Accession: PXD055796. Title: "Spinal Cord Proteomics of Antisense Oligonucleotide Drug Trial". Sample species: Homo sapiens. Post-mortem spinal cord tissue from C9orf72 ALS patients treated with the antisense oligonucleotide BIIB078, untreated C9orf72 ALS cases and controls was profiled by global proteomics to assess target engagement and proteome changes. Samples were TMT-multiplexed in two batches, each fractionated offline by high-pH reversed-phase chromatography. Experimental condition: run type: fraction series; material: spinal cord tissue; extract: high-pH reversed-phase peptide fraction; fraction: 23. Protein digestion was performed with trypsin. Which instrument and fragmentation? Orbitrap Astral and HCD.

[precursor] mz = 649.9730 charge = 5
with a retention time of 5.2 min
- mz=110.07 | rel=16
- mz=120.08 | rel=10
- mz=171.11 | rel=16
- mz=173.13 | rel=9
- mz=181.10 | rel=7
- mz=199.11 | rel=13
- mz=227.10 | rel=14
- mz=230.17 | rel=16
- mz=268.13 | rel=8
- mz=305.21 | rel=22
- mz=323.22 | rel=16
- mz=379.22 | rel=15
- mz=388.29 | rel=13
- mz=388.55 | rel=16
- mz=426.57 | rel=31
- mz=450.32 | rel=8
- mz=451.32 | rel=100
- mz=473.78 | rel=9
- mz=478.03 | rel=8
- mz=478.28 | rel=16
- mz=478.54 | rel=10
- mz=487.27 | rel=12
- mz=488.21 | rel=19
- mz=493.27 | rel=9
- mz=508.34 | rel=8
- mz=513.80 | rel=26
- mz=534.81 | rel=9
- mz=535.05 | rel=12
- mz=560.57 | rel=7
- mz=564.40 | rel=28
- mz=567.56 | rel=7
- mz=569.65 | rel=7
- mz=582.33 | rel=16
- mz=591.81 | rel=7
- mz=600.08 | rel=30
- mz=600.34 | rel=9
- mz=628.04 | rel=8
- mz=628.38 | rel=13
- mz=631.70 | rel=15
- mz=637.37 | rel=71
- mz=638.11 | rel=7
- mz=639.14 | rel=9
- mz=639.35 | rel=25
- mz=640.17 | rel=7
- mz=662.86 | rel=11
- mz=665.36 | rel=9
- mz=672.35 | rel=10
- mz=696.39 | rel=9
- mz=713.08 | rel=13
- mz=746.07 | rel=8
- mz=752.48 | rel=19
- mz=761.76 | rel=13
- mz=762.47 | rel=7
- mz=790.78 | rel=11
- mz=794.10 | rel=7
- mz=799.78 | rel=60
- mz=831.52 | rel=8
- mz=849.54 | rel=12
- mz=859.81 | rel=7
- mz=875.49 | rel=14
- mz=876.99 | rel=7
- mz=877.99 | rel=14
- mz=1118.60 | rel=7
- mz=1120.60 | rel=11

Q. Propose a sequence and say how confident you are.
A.
  [TMTpro]-K[TMTpro]C[Carbamidomethyl]EHNLSK[TMTpro]PEFNPTSIK[TMTpro] (99%)

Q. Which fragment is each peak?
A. {"451.32": "y1", "564.40": "y2", "752.48": "y4", "849.54": "y5", "513.80": "b3++", "582.33": "b4++", "388.55": "b4+++", "639.35": "b5++", "426.57": "b5+++", "493.27": "b7+++", "637.37": "b8+++", "761.76": "b11+++", "799.78": "b12+++", "831.52": "y5-H2O", "473.78": "y6-NH3++", "171.11": "int PT-CO", "181.10": "int PT-H2O", "199.11": "int PT", "227.10": "int PE", "488.21": "int PEFN", "110.07": "imm H", "120.08": "imm F", "305.21": "whole tag"}